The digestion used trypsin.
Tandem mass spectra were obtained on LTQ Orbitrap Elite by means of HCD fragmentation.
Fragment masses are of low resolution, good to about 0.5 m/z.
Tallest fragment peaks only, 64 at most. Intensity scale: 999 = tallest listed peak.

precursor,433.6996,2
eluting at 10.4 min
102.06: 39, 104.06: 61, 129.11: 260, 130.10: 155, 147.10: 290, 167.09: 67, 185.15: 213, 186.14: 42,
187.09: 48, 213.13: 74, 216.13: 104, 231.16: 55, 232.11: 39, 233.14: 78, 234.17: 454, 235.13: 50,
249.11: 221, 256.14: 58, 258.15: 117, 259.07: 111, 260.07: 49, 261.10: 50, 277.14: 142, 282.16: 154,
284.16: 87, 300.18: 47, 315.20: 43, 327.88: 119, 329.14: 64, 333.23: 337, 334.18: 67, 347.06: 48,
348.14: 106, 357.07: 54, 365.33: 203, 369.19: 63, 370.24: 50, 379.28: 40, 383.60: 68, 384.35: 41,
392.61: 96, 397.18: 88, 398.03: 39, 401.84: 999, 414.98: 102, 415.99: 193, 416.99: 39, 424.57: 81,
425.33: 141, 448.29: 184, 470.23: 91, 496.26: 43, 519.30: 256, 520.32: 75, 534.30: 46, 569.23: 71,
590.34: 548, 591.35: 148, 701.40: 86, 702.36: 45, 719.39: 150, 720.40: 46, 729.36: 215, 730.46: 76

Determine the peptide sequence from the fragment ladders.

Since the precursor at m/z 433.6996 has charge 2+, its neutral mass is 865.385 Da.

y series, C-terminal residue first, counted from water plus a proton (19.018):
y1 147.10: +128.08 = K/Q
y2 234.17: +87.07 = S
y3 333.23: +99.06 = V
y4 448.29: +115.06 = D
y5 519.30: +71.01 = A
y6 590.34: +71.04 = A
y7 719.39: +129.05 = E
MH+ exceeds the last y ion by 147.00, corresponding to tentatively F, or M(+15.99)

We read the b series from the N-terminus, starting from a proton (1.007):
b2 277.14: +276.13 = perhaps E + F, or E + M(+15.99), or L/I + Y (order unknown)
b3 348.14: +71.00 = A
b ion 534.30: +186.16 = perhaps W, or A + D, or E + G, or S + V (order unknown)
MH+ - H2O - last b ion: 314.08 = perhaps K/Q + W (order unknown)

Result: <147.00>EAADVS(K/Q), incomplete where a mass is shown.

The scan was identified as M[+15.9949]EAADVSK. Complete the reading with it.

147.00: M[+15.9949], 147.035 by calculation
Total: 865.385 Da calculated, 865.385 Da from the precursor.

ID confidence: 99%
Peak identities: y1 147.10, y2 234.17, y3 333.23, y4 448.29, y5 519.30, y6 590.34, y7 719.39, b2 277.14, b3 348.14, b5 534.30, y1-H2O 129.11, y2-H2O 216.13, y3-H2O 315.20, y7-H2O 701.40, a2 249.11, p-H2O++ 424.57, y5 isotope 520.32, y6 isotope 591.35